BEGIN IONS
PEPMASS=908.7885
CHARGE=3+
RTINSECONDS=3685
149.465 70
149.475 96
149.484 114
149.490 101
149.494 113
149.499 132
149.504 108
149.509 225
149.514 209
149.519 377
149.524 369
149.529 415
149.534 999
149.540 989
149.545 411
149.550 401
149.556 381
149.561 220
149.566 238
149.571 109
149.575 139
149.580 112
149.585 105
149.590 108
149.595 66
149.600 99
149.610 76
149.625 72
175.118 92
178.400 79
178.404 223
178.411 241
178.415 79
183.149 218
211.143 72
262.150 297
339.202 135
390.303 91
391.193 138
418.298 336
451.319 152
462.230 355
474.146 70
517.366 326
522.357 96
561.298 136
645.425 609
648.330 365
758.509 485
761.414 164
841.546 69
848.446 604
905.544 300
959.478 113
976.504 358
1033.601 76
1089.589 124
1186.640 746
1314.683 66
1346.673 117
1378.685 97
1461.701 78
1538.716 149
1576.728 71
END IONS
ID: (+304.21)-IVQLM(+15.99)QDDDC(+57.02)PLQSLSVAESR, very high
Modifications: a TMTpro tag on the N-terminus, oxidation on M5 and carbamidomethylation on C10
Elemental formula: C107[13C]7H191N29[15N]2O41S2
Calculated monoisotopic mass: 2723.3431 Da
Error: +0.2 ppm
Explained intensity: 47%
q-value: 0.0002
Organism: Homo sapiens
Precursor neutral mass: 2723.344 Da
Residues the ladder does not order: none
Annotated peaks: 175.118 [y1], 183.149 [PL-CO internal], 211.143 [PL internal], 262.150 [y2], 339.202 [PLQ internal], 390.303 [a1], 391.193 [y3], 418.298 [b1], 462.230 [y4], 474.146 [QDDD internal], 517.366 [b2], 561.298 [y5], 645.425 [b3], 648.330 [y6], 758.509 [b4], 761.414 [y7], 841.546 [b5-CH4SO], 848.446 [y8], 905.544 [b5], 959.478 [y9-NH3], 976.504 [y9], 1033.601 [b6], 1089.589 [y10], 1186.640 [y11], 1314.683 [b9-CH4SO], 1346.673 [y12], 1378.685 [b9], 1461.701 [y13], 1538.716 [b10], 1576.728 [y14]

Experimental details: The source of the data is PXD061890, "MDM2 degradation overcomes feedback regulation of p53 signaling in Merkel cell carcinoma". The sample was obtained from Homo sapiens. Cells lysed in 8 M urea/EPPS, reduced (TCEP), alkylated (iodoacetamide), methanol-chloroform precipitated, trypsin digested, TMT labelled and fractionated; analysed on Orbitrap Fusion Lumos. Enzyme: trypsin. These are HCD spectra acquired on Orbitrap Fusion Lumos.